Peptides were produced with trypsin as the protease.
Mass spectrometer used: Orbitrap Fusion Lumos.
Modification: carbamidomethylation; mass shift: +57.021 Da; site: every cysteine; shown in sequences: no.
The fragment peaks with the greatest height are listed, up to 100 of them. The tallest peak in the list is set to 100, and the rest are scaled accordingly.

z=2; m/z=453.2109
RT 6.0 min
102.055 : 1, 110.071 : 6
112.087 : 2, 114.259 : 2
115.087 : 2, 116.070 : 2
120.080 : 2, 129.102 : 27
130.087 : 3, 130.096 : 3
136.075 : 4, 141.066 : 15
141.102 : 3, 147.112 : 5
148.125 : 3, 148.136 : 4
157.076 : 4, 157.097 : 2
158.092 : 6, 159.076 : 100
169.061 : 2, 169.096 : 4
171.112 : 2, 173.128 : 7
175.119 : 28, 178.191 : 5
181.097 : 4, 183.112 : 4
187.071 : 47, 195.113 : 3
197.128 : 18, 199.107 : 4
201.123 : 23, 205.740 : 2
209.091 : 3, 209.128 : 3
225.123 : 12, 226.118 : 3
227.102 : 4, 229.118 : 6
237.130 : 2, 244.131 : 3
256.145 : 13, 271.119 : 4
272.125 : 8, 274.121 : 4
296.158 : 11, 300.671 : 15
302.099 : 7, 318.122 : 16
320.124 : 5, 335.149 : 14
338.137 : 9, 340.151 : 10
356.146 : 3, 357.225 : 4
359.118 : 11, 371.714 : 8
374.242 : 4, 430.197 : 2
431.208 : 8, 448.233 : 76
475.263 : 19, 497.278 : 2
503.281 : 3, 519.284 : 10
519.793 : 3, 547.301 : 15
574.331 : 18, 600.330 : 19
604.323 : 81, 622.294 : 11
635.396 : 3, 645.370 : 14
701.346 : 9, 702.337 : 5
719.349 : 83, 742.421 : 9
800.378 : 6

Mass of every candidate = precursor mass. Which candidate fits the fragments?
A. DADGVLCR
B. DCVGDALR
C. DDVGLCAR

A, namely DADGVLCR. For the b and y ions, the match counts are 9 for A, 1 for B and 1 for C.

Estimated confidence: near certain
Matched peaks: 112.087 R-NH3 immonium, 129.102 internal GV-CO, 157.097 internal GV, 158.092 y1-NH3, 159.076 a2, 169.061 b2-H2O, 175.119 y1, 187.071 b2, 272.125 internal DGV, 274.121 internal LC, 302.099 b3, 318.122 y2-NH3, 335.149 y2, 359.118 b4, 431.208 y3-NH3, 448.233 y3, 547.301 y4, 604.323 y5, 701.346 y6-H2O, 719.349 y6